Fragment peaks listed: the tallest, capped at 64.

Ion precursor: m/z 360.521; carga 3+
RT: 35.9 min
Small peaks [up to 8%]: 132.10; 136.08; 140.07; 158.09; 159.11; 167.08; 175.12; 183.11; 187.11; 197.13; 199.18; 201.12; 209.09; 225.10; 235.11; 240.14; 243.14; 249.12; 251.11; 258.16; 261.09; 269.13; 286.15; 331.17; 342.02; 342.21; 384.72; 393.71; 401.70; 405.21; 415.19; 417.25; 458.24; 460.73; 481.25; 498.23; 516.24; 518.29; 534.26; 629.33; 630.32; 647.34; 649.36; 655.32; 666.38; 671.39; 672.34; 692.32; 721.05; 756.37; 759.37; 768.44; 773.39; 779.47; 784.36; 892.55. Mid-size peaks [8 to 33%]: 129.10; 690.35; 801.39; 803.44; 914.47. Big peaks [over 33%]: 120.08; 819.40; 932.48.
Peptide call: FERETREI, probability 0.99
Mods: none | Monoisotopic mass: 1078.5407 Da | Intensity explained: 48% | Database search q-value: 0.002 | Protein: Butyrophilin subfamily 2 member A1 (BTN2A1, Q7KYR7) | Taxon: Homo sapiens
Ion assignments: 120.08: F immonium, 132.10: y1, 243.14: y2-H2O, 249.12: a2, 258.16: internal TR, 286.15: internal ER, 393.71: y6-NH3++, 401.70: b6-NH3++, 415.19: internal ERE, 417.25: y3, 516.24: internal ERET, 518.29: y4, 629.33: y5-H2O, 647.34: y5, 803.44: y6, 914.47: y7-H2O, 932.48: y7

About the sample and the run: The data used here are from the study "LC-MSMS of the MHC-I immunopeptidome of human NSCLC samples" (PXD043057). The material is from Homo sapiens. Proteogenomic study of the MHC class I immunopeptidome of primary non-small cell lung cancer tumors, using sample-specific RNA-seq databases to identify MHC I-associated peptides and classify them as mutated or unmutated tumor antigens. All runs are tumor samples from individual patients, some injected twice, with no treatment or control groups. The sample: material: lung tumor tissue; clinical group: non-small cell lung carcinoma; extract: MHC class I immunoprecipitation (W6/32), eluted peptides. Protease: none. The mass spectrometer used for acquisition was orbitrap.